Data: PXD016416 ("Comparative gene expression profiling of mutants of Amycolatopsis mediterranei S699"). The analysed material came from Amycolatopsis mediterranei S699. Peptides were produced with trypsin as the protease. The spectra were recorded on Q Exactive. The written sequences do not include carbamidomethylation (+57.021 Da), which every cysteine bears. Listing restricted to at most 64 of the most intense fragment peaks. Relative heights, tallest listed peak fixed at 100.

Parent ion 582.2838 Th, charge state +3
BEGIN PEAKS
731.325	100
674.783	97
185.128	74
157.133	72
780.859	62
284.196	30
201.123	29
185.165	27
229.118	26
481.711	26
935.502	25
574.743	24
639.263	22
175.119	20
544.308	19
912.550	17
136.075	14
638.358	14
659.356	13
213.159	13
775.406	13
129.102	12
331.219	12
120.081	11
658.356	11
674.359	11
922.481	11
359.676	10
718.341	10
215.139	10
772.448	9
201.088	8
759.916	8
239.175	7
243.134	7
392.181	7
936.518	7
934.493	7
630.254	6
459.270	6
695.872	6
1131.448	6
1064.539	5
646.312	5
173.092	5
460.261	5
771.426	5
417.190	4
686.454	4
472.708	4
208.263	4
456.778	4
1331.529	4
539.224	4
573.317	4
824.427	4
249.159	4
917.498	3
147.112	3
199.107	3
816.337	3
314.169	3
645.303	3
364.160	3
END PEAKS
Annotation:
| m/z | ion |
|---|---|
| 157.133 | a2 |
| 173.092 | int. AE-CO |
| 175.119 | y1 |
| 185.128 | b2 |
| 185.165 | int. LV-CO |
| 201.088 | int. AE |
| 213.159 | int. LV |
| 284.196 | b3 |
| 314.169 | int. IAE |
| 331.219 | y2 |
| 359.676 | y5++ |
| 417.190 | y6++ |
| 460.261 | y3 |
| 472.708 | y7-H2O++ |
| 481.711 | y7++ |
| 539.224 | y8++ |
| 574.743 | y9++ |
| 630.254 | y10-H2O++ |
| 639.263 | y10++ |
| 674.783 | y11++ |
| 718.341 | y5 |
| 731.325 | y12++ |
| 780.859 | y13++ |
| 1131.448 | y9-NH3 |
| 1331.529 | y11-NH3 |
Likeliest peptide: ALVIAEADEDEEERR [confident, 99%]
Mods: none | Chemical formula: C71H117N21O30 | Mass error: +1.2 ppm | Bond coverage: 12 of 14 | Source protein: DUF1841 family protein (RAM_00900, A0A9R0NQC0) | Protein positions: 420-434 | Taxon: Amycolatopsis mediterranei | Precursor neutral mass: 1743.830 Da | Order not fixed by the main ion series: A1-L2